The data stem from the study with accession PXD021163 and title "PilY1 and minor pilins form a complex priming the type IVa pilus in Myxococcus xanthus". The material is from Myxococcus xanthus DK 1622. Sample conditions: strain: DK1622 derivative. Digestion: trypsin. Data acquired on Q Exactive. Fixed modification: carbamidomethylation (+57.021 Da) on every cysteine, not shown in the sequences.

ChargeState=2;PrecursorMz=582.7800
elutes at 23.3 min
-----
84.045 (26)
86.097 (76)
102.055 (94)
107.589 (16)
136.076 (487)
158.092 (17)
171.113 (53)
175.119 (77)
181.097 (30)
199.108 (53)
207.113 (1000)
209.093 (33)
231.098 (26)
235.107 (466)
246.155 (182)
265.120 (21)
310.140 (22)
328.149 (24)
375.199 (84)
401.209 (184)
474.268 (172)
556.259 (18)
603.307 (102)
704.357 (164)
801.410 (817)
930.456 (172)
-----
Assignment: AYEPTEVEAR
Confidence in the match: almost certain, 99%
Monoisotopic mass: 1163.5459 Da
Precursor mass error: -0.4 ppm
Explained intensity: 97%
Bonds covered: 8 of 9
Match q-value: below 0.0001
Protein's organism: Myxococcus xanthus
Peaks accounted for:
a2	207.113
y7	801.410
immonium Y	136.076
b2	235.107
y7++	401.209
y2	246.155
y4	474.268
y8	930.456
y6	704.357
y5	603.307
immonium E	102.055
y3	375.199
y1	175.119
int PT	199.108
int PT-CO	171.113
int PT-H2O	181.097
int TE	231.098
immonium E-H2O	84.045
int EPT	328.149
int EPT-H2O	310.140
int PTEVE	556.259
y1-NH3	158.092